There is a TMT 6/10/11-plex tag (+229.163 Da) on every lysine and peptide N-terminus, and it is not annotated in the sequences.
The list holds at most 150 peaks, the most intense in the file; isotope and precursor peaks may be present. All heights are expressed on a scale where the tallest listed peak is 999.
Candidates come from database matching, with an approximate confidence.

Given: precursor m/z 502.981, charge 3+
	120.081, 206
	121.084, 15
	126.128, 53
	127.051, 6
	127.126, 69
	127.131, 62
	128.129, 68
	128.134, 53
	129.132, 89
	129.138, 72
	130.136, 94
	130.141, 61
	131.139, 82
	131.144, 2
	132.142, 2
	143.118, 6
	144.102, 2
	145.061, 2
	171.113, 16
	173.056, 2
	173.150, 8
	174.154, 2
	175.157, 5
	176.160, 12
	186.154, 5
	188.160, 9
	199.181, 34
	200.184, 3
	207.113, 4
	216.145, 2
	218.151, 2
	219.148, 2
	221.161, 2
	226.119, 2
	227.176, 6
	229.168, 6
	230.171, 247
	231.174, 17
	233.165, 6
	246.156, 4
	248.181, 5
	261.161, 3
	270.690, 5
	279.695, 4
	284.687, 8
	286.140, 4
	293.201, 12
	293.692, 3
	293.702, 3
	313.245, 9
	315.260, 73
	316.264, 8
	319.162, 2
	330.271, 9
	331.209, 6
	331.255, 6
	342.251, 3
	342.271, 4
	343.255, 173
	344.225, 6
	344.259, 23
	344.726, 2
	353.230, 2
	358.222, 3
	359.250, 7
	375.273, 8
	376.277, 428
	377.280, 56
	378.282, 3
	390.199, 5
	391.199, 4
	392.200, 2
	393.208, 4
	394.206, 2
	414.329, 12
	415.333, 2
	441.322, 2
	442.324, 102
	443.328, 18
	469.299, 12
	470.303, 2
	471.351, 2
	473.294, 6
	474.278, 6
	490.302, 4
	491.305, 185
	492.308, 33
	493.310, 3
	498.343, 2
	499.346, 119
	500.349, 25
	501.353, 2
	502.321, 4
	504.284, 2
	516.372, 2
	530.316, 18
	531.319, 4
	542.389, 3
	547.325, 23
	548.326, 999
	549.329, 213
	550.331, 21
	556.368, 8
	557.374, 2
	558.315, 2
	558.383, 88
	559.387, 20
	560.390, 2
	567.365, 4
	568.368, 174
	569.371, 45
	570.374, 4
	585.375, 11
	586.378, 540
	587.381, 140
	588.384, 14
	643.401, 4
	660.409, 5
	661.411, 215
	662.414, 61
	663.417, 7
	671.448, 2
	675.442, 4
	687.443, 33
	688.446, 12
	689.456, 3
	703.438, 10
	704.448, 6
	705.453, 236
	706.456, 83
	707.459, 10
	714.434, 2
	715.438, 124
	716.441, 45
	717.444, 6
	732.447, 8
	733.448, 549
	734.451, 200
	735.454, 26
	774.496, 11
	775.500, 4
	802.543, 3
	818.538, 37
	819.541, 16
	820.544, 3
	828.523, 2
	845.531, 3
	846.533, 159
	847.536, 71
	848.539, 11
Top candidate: IVGSFLIGDK
Probability: 99%
Modified residues: only the fixed ones
Formula: C65[13C]8H121N13[15N]2O18
Intensity explained: 95%
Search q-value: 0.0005
Source protein: GM14349p (anon-WO0153538.36, Q9VAC1)
Location: 305-314
Organism: Drosophila melanogaster
Order not shown by the fragments: none
Fragment annotation: [(120.081, "imm. F"), (121.084, "imm. F M+1"), (126.128, "tag reporter"), (127.051, "internal GS-H2O"), (127.126, "tag reporter"), (127.131, "tag reporter"), (128.129, "tag reporter"), (128.134, "tag reporter"), (129.132, "tag reporter"), (129.138, "tag reporter"), (130.136, "tag reporter"), (130.141, "tag reporter"), (131.139, "tag reporter"), (131.144, "tag reporter"), (132.142, "tag reporter M+1"), (143.118, "internal IG-CO"), (145.061, "internal GS"), (171.113, "internal IG"), (173.056, "internal GD"), (199.181, "internal LI-CO"), (200.184, "internal LI-CO M+1"), (227.176, "internal LI"), (230.171, "intact tag"), (231.174, "intact tag M+1"), (233.165, "internal FL-CO"), (246.156, "y2++"), (261.161, "internal FL"), (286.140, "internal IGD"), (315.260, "a1"), (316.264, "a1 M+1"), (331.209, "y4++"), (343.255, "b1"), (344.259, "b1 M+1"), (359.250, "y1-NH3"), (376.277, "y1"), (377.280, "y1 M+1"), (378.282, "y1 M+2"), (391.199, "internal VGSF"), (392.200, "internal VGSF M+1"), (414.329, "a2"), (415.333, "a2 M+1"), (442.324, "b2"), (443.328, "b2 M+1"), (471.351, "a3"), (473.294, "y2-H2O"), (474.278, "y2-NH3"), (491.305, "y2"), (492.308, "y2 M+1"), (493.310, "y2 M+2"), (499.346, "b3"), (500.349, "b3 M+1"), (501.353, "b3 M+2"), (530.316, "y3-H2O"), (531.319, "y3-H2O M+1"), (548.326, "y3"), (549.329, "y3 M+1"), (550.331, "y3 M+2"), (558.383, "a4"), (559.387, "a4 M+1"), (560.390, "a4 M+2"), (568.368, "b4-H2O"), (569.371, "b4-H2O M+1"), (570.374, "b4-H2O M+2"), (586.378, "b4"), (587.381, "b4 M+1"), (588.384, "b4 M+2"), (643.401, "y4-H2O"), (661.411, "y4"), (662.414, "y4 M+1"), (663.417, "y4 M+2"), (705.453, "a5"), (706.456, "a5 M+1"), (707.459, "a5 M+2"), (715.438, "b5-H2O"), (716.441, "b5-H2O M+1"), (717.444, "b5-H2O M+2"), (733.448, "b5"), (734.451, "b5 M+1"), (735.454, "b5 M+2"), (774.496, "y5"), (775.500, "y5 M+1"), (818.538, "a6"), (819.541, "a6 M+1"), (820.544, "a6 M+2"), (828.523, "b6-H2O"), (846.533, "b6"), (847.536, "b6 M+1"), (848.539, "b6 M+2")]

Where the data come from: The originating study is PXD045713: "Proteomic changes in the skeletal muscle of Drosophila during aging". The material is from Drosophila melanogaster. Conditions of this sample: run type: fraction series; strain: w1118; material: thorax (skeletal muscle), male; mixed conditions: age 1 week and 8 weeks; fraction: 15. Digestion of the proteins employed trypsin. Spectra were acquired by HCD fragmentation; the instrument was Orbitrap Fusion.